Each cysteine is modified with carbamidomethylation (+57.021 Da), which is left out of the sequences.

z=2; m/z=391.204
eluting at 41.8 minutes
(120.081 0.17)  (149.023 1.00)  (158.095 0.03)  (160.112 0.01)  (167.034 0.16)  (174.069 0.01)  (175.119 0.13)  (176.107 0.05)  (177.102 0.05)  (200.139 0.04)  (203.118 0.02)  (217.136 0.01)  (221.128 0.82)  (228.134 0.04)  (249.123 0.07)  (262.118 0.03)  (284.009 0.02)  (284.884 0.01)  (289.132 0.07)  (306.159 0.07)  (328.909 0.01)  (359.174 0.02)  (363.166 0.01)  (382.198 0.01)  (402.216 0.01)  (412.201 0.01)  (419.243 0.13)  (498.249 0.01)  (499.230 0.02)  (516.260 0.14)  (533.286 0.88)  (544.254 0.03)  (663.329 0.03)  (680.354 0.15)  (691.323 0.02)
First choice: TFNLMR
Match probability: 99%
Calculated mass: 780.3952 Da
Explained intensity: 66%
Source protein: Zinc finger protein 404 (ZNF404, Q494X3)
Protein's organism: Homo sapiens
Precursor neutral mass: 780.393 Da
Order not fixed by the main ion series: none
Annotated peaks:
- 175.119: y1+
- 306.159: y2+
- 419.243: y3+
- 533.286: y4+
- 680.354: y5+
- 249.123: b2+
- 363.166: b3+
- 158.095: y1-NH3+
- 289.132: y2-NH3+
- 402.216: y3-NH3+
- 516.260: y4-NH3+
- 663.329: y5-NH3+
- 221.128: a2+
- 382.198: p-H2O++
- 200.139: int(NL-CO)
- 228.134: int(NL)
- 262.118: int(FN)
- 359.174: int(NLM)
- 120.081: Imm-F

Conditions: Taxon: Homo sapiens. Digestion of the proteins employed trypsin. Spectra were acquired by HCD fragmentation.